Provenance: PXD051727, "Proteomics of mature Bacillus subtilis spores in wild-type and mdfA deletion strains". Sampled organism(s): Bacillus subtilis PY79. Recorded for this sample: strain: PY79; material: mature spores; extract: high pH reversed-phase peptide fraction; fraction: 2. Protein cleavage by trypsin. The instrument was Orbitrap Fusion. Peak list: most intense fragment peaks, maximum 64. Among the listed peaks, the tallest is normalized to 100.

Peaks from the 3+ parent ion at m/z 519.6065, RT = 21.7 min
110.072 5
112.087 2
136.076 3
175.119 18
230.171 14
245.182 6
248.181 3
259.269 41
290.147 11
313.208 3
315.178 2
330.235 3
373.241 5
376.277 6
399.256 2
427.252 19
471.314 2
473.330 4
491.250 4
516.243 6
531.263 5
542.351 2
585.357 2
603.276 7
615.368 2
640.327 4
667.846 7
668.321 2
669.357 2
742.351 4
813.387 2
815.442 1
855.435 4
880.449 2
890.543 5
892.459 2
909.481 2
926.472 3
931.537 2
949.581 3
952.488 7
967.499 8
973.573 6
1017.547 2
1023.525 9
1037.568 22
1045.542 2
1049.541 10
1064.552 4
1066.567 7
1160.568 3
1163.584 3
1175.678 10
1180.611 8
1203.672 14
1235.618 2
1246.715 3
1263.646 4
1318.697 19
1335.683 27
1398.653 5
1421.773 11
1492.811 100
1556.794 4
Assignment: (tmt)-M(ox)NPPLRSPEDR - very high, 99%
PTMs: a TMT 6/10/11-plex tag on the N-terminus and oxidation on M1
Monoisotopic mass: 1555.7980 Da
Precursor mass error: -0.2 ppm
Protein match: Dihydroorotase (pyrC, P25995)
Neutral mass: 1555.798 Da
Order not fixed by the main ion series: P3-R6, P8-E9
Assignments:
112.087 → imm R-17
175.119 → y1
230.171 → intact tag
290.147 → y2
427.252 → b2-64
491.250 → b2
516.243 → y4
603.276 → y5
742.351 → y6-17
855.435 → y7-17
890.543 → b6-64
952.488 → y8-17
1049.541 → y9-17
1066.567 → y9
1163.584 → y10-17
1180.611 → y10
1203.672 → b9-64
1318.697 → b10-64